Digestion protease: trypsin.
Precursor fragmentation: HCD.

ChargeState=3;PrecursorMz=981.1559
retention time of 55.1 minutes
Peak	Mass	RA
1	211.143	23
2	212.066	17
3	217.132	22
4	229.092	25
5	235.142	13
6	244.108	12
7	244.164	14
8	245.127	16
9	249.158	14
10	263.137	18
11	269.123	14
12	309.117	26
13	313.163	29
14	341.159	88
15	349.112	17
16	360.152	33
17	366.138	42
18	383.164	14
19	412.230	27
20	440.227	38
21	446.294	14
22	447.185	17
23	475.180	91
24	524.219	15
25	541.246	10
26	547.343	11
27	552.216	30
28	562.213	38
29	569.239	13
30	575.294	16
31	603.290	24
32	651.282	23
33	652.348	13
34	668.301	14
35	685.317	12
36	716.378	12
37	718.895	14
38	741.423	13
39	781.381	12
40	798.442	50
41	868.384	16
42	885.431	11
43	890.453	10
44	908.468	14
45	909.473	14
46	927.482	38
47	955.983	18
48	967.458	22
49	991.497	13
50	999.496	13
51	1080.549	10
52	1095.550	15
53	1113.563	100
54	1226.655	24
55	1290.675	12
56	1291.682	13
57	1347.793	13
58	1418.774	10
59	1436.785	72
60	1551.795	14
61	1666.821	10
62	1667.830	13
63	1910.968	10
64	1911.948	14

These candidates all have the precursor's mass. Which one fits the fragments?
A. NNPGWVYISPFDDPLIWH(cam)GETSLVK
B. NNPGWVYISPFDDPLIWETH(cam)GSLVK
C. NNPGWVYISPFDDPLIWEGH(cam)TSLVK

Candidate C, NNPGWVYISPFDDPLIWEGH(cam)TSLVK. Counting the matched b and y ions gives 15 for A, 15 for B and 17 for C.

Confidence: 0.90
Peaks accounted for: 446.294 [y4]; 547.343 [y5]; 741.423 [y6]; 798.442 [y7]; 927.482 [y8]; 1113.563 [y9]; 1226.655 [y10]; 1436.785 [y12]; 718.895 [y12++]; 1551.795 [y13]; 1666.821 [y14]; 1910.968 [y16]; 955.983 [y16++]; 999.496 [y17++]; 229.092 [b2]; 383.164 [b4]; 569.239 [b5]; 668.301 [b6]; 909.473 [y8-H2O]; 1095.550 [y9-H2O]; 1418.774 [y12-H2O]; 212.066 [b2-NH3]; 309.117 [b3-NH3]; 366.138 [b4-NH3]; 552.216 [b5-NH3]; 651.282 [b6-NH3]; 541.246 [a5]; 211.143 [int(PL)]; 217.132 [int(PF-CO)]; 235.142 [int(VY-CO)]; 244.108 [int(GW)]; 245.127 [int(PF)]; 263.137 [int(VY)]; 269.123 [int(NPG)]; 341.159 [int(PGW)]; 360.152 [int(PFD)]; 440.227 [int(PGWV)]; 447.185 [int(SPFD)]; 475.180 [int(PFDD)]; 603.290 [int(PGWVY)]; 685.317 [int(PFDDPL)]; 716.378 [int(PGWVYI)]; 1667.830 [y14 isotope]